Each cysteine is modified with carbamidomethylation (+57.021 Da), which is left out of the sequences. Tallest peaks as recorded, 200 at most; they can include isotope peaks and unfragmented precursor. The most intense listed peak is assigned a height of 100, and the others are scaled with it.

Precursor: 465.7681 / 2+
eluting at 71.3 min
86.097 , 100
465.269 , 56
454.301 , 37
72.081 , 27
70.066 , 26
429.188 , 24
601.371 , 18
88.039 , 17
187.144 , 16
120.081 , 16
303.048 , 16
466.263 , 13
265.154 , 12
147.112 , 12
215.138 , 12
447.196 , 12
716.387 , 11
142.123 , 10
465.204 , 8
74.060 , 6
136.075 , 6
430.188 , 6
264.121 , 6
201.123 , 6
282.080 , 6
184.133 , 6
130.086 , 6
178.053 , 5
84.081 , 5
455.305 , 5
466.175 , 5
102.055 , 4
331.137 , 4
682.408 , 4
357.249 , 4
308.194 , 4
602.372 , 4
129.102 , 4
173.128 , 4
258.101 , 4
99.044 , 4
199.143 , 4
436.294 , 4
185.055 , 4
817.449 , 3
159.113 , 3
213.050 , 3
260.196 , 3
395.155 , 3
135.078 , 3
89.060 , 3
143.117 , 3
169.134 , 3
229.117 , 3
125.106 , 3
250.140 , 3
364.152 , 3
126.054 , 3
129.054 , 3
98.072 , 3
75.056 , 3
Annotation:
70.07 imm. P
74.06 imm. T
84.08 imm. K-NH3
86.10 imm. L/I
88.04 imm. D
120.08 imm. F
129.10 y1-H2O
130.09 y1-NH3
147.11 y1
187.14 a2
215.14 b2
260.20 y2
308.19 int(PPI)
357.25 y3
364.15 int(TDF)
454.30 y4
455.31 y4 isotope
601.37 y5
602.37 y5 isotope
817.45 y7
Suggested sequence: LTDFPPIK (confidence 99%)
Modifications: none | Formula: C45H71N9O12 | Monoisotopic mass: 929.5222 Da | Bonds covered: 7 of 7 | Protein: Branched-chain alpha-ketoacid dehydrogenase kinase (BCKDK, O14874) | Protein's organism: Homo sapiens | Stretches of unproven order: none

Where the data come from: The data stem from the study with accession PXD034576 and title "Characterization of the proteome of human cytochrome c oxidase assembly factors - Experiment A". Sampled organism(s): Homo sapiens. The digest was prepared with trypsin. Measured on LTQ Orbitrap.